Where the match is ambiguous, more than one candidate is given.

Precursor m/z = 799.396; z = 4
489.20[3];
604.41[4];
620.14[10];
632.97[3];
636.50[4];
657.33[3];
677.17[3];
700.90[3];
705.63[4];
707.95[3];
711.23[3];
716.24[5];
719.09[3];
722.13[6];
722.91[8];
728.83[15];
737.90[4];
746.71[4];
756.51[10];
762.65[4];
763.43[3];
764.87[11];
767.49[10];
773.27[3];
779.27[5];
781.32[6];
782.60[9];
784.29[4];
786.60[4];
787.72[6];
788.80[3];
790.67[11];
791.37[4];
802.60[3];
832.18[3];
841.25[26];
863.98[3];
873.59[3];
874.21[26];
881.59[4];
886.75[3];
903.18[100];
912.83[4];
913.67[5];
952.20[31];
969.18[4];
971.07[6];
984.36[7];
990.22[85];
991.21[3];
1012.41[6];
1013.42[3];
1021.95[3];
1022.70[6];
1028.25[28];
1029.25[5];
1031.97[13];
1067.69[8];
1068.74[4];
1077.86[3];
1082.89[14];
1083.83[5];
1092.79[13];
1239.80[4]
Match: INNFSVDLKPNQYQIVSYHNDTPGM[Oxidation]VGK
Confidence: fairly confident, 90%
Mods: oxidation on M25 | Formula: C141H216N38O45S | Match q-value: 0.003 | Source protein: D-3-phosphoglycerate dehydrogenase (serA, A0A0H3KDB7) | Residues: 445-472 | Order taken from the database: V6-D7, L8-K9, P10-D21, P23-K28
Labelled peaks: y24+++ = 903.18; y26+++ = 990.22; y25+++ = 952.20; y27+++ = 1028.25; y23+++ = 874.21; y19++ = 1082.89; b9 = 1031.97; b7 = 790.67; y14++ or b13++ = 767.49; y7 = 705.63; y6 = 604.41

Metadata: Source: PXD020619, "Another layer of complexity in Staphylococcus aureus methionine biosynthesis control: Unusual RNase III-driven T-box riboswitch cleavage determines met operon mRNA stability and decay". Sample organism: Staphylococcus aureus subsp. aureus str. Newman. The sample: strain: Newman; material: cells; medium: chemically defined medium without methionine; treatment: methionine addition after methionine deprivation; dose: 10 mM methionine; time: 240 min after methionine addition; method: Orbitrap Elite, label-free. Peptides were produced with trypsin as the protease. Fragmentation = CID. The fragment scans are low resolution (about ±0.5 m/z).